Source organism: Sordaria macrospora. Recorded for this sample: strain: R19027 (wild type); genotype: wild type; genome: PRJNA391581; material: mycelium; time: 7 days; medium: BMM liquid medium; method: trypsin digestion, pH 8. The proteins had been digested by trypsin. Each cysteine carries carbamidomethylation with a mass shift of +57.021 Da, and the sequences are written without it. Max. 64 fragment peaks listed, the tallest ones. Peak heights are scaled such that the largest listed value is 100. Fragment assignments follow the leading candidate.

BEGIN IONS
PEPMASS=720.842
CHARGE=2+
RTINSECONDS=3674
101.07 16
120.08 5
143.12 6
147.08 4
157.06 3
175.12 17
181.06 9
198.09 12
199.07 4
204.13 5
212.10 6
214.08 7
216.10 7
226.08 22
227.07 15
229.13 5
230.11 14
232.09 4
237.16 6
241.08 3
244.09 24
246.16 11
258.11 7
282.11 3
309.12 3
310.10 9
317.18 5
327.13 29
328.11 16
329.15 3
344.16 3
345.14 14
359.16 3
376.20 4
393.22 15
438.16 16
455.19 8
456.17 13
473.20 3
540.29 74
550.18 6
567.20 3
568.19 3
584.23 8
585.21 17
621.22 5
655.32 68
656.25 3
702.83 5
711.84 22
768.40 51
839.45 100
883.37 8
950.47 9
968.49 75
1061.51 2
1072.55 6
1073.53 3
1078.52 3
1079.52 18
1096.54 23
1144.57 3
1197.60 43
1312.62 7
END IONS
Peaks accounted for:
175.12  y1
246.16  y2
393.22  y3
540.29  y4
655.32  y5
768.40  y6
839.45  y7
968.49  y8
1096.54  y9
1197.60  y10
1312.62  y11
244.09  b2
345.14  b3
473.20  b4
229.13  y2-NH3
376.20  y3-NH3
950.47  y8-H2O
1078.52  y9-H2O
1079.52  y9-NH3
226.08  b2-H2O
227.07  b2-NH3
327.13  b3-H2O
328.11  b3-NH3
455.19  b4-H2O
456.17  b4-NH3
584.23  b5-H2O
585.21  b5-NH3
656.25  b6-NH3
883.37  b8-H2O
101.07  a1
216.10  a2
711.84  precursor-H2O++
212.10  internal TQ-H2O
230.11  internal TQ
258.11  internal QE
329.15  internal QEA
359.16  internal TQE
120.08  immonium F
Top candidate: QDTQEAIDFFAR [firm]
PTMs: none
Elemental formula: C63H93N17O22
Calculated monoisotopic mass: 1439.6681 Da
Cleavages seen: 11 of 11
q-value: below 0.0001
Measured neutral mass: 1439.669 Da
Order not fixed by the main ion series: none